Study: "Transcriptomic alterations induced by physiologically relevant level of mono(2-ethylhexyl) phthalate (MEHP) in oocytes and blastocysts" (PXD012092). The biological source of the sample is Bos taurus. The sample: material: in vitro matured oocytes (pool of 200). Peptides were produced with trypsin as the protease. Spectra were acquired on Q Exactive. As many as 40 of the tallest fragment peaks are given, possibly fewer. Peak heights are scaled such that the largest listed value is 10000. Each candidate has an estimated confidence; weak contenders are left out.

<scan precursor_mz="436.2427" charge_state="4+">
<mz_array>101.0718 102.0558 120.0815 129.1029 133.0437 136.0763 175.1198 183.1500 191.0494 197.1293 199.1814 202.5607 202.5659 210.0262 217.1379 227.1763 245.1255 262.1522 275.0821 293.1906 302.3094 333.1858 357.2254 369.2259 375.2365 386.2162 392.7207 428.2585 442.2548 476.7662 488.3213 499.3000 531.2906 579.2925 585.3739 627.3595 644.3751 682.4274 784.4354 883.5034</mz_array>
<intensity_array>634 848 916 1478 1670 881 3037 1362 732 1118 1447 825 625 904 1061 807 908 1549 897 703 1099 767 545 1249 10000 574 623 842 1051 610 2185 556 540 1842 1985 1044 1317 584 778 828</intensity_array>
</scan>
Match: RKELEQVC(+57.02)NPIISR - very strong, 99%
Molecular formula: C73H128N24O23S; Intensity explained: 63%; Bonds covered: 7 of 13; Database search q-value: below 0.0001; Order not shown by the fragments: R1-Q6, C8-N9
What each peak is:
101.0718,Q immonium
102.0558,E immonium
133.0437,C(cam) immonium
175.1198,y1
199.1814,int. II-CO
227.1763,int. II
245.1255,y2-NH3
262.1522,y2
275.0821,int. C(+57.02)N
293.1906,y5 2+
357.2254,y3-H2O
375.2365,y3
392.7207,b6 2+
442.2548,b7 2+
488.3213,y4
579.2925,b9 2+
585.3739,y5
784.4354,b6
883.5034,b7